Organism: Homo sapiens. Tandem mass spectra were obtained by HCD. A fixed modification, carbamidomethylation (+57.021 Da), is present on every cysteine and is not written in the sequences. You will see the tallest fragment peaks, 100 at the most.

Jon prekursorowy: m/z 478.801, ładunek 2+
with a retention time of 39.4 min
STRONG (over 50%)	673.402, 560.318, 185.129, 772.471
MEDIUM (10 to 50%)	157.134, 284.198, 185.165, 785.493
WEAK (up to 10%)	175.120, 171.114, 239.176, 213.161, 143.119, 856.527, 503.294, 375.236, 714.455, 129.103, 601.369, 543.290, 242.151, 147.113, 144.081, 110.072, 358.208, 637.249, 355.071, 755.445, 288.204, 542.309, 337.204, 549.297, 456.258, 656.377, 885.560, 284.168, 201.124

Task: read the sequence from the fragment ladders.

Given a precursor m/z of 478.801 and a charge of 2+, the neutral mass equals 955.587 Da.

Beginning at water plus a proton (19.018), read the y ions from the C-terminus:
y1 175.120: +156.102 = R
y2 288.204: +113.084 = L/I
y3 375.236: +87.032 = S
y4 503.294: +128.058 = Q
y5 560.318: +57.024 = G
y6 673.402: +113.084 = L/I
y7 772.471: +99.069 = V
y8 885.560: +113.089 = L/I
MH+ exceeds the last y ion by 71.03, corresponding to A

The b series goes from the N-terminus, and its starting value is a proton (1.007):
b2 185.129: +184.122 = possibly A + L/I
b3 284.198: +99.069 = V

Calculated mass 955.581 Da; matched peptide ALVLGQSLR. The mass differences alone cannot distinguish L from I.

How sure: very strong, 99%
Assignments: [(673.402, "y6"), (560.318, "y5"), (185.129, "b2"), (772.471, "y7"), (157.134, "a2"), (284.198, "b3"), (185.165, "internal LV-CO"), (175.120, "y1"), (171.114, "internal LG"), (213.161, "internal LV"), (143.119, "internal LG-CO"), (503.294, "y4"), (375.236, "y3"), (543.290, "y5-NH3"), (358.208, "y3-NH3"), (755.445, "y7-NH3"), (288.204, "y2"), (542.309, "y5-H2O"), (337.204, "y6 2+"), (656.377, "y6-NH3"), (885.560, "y8"), (201.124, "internal SL")]